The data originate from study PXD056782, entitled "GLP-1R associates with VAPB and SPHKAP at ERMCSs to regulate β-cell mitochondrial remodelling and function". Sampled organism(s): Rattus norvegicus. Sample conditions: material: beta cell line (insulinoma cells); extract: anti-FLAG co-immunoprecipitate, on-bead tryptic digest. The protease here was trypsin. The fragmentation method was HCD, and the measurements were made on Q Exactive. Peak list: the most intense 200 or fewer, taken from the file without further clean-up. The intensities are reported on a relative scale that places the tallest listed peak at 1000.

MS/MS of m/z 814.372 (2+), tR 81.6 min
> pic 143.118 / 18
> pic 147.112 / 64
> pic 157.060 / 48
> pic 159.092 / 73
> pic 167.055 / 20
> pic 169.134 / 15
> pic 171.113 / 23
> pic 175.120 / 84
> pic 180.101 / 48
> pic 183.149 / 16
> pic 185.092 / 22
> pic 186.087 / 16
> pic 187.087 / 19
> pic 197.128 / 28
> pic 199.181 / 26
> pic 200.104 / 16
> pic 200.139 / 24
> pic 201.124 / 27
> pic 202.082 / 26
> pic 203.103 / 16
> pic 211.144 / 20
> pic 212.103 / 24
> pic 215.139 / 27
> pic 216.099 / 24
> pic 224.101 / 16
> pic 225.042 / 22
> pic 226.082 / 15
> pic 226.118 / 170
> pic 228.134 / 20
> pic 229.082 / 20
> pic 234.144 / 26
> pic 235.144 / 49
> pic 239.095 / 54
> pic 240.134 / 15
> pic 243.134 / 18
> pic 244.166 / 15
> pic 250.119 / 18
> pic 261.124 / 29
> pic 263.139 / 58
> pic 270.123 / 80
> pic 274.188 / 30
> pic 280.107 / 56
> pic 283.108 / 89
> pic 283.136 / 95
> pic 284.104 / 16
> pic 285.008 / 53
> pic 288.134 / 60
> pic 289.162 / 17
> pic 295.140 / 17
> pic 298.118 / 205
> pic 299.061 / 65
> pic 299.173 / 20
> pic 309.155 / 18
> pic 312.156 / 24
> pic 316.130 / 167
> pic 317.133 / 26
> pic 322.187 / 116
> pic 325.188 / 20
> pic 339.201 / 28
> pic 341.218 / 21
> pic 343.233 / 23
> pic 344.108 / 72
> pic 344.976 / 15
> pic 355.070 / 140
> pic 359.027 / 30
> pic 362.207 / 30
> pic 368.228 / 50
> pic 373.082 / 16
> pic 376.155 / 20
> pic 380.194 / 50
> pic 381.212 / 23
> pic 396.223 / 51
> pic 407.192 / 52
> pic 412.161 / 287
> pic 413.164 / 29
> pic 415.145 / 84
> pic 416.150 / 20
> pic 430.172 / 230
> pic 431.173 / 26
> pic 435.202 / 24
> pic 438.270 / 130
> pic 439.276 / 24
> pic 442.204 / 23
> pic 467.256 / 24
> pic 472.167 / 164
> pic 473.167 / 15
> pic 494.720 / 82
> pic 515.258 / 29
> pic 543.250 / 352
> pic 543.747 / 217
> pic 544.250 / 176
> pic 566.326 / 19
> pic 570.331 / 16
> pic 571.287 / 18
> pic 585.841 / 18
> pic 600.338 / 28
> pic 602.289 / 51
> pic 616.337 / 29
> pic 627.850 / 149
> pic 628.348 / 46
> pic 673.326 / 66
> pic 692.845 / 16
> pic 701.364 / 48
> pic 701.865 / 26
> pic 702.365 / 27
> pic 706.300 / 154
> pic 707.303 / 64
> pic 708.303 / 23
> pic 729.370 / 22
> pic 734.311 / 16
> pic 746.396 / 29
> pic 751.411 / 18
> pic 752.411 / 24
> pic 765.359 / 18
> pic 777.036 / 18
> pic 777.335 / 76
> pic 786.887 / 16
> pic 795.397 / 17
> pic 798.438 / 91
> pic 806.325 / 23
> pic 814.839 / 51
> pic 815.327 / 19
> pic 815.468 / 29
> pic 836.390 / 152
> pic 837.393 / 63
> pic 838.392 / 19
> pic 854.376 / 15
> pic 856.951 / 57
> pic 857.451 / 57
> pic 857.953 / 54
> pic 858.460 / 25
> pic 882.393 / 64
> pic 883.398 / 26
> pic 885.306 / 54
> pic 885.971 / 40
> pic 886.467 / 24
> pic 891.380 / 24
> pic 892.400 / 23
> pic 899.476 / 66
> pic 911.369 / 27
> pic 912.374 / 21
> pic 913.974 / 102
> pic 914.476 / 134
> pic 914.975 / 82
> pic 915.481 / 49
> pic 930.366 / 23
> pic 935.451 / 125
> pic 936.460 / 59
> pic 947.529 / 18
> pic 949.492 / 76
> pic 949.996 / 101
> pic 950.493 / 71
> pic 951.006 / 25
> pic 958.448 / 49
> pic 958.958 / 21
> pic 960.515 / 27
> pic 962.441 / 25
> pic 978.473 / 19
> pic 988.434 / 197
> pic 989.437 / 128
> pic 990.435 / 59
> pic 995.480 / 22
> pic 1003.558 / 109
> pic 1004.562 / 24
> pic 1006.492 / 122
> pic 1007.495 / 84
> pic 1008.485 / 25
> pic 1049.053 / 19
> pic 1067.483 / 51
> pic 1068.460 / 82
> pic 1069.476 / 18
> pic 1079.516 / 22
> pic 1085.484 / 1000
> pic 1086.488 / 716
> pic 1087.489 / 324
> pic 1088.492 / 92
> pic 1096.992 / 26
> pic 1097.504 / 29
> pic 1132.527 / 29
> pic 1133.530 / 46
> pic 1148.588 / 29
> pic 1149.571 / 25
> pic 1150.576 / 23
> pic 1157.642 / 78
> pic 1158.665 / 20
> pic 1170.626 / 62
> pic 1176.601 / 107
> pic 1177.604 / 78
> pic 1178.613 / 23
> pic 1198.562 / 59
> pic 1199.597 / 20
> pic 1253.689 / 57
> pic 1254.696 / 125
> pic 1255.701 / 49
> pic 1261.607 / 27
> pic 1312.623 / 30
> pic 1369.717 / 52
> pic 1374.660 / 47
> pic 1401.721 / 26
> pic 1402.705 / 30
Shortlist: {"EWNLPPNAPACMER": "99%"}
Backbone bonds with an ion: 9 of 13
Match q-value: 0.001
Protein match: Methylosome protein WDR77 (Wdr77, Q4QR85)
Location: 16-29
Organism: Rattus norvegicus
Matched peaks:
y10	1085.484
y10 isotope	1086.488
b4	543.250
y10 2nd isotope	1087.489
b3-H2O	412.161
b3	430.172
b2-H2O	298.118
y9	988.434
b4 isotope	544.250
b2	316.130
y6	706.300
y9 isotope	989.437
y10 3rd isotope	1088.492
y1	175.120
y9^2	494.720
y10-NH3	1068.460
y7	777.335
imm. W	159.092
y6 isotope	707.303
a2	288.134
y11	1198.562
y9 2nd isotope	990.435
y10-H2O	1067.483
internal PPNA	380.194
y12	1312.623
b3-H2O isotope	413.164
a4	515.258
b3 isotope	431.173
b2 isotope	317.133
y8	891.380
y3	435.202
y6 2nd isotope	708.303
internal NLP	325.188
internal PPN	309.155
internal APA	240.134